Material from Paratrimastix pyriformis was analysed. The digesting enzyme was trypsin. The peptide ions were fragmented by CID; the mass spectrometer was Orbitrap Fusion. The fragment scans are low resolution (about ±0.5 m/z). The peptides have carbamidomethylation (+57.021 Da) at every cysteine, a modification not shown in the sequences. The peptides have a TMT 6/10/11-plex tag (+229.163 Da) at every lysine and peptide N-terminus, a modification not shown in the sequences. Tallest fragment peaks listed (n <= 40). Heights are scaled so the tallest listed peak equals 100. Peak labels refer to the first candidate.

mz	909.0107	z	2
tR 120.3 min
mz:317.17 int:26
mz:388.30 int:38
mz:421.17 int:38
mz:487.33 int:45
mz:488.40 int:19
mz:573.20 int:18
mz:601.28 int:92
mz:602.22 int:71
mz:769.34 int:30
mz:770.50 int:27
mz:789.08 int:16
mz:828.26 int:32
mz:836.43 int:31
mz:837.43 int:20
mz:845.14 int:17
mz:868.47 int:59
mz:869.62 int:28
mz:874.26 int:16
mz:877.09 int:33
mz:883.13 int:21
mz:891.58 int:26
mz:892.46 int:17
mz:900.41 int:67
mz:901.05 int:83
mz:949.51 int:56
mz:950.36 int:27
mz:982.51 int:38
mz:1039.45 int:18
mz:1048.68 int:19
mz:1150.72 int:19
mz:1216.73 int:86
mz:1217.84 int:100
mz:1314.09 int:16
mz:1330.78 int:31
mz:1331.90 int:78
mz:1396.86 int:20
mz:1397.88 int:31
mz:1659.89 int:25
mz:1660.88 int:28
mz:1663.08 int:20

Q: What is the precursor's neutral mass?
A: Taking the proton mass 1.00728 off the m/z and then multiplying by 2 gives 1816.007 Da.

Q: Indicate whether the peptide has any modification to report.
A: The answer is no.

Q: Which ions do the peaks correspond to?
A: 421.17 [y3], 836.43 [y7], 949.51 [y8], 1048.68 [y9], 1216.73 [y11], 1330.78 [y12], 317.17 [b1], 388.30 [b2], 487.33 [b3], 601.28 [b4], 769.34 [b6], 868.47 [b7], 1396.86 [b12], 1150.72 [b10-NH3], 573.20 [a4], 900.41 [parent-H2O 2+], 488.40 [b3 isotope], 837.43 [y7 isotope], 869.62 [b7 isotope], 950.36 [y8 isotope]

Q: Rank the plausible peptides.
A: SAVNPAVLSVNDFVR
Estimated confidence: near certain
Other possibilities: none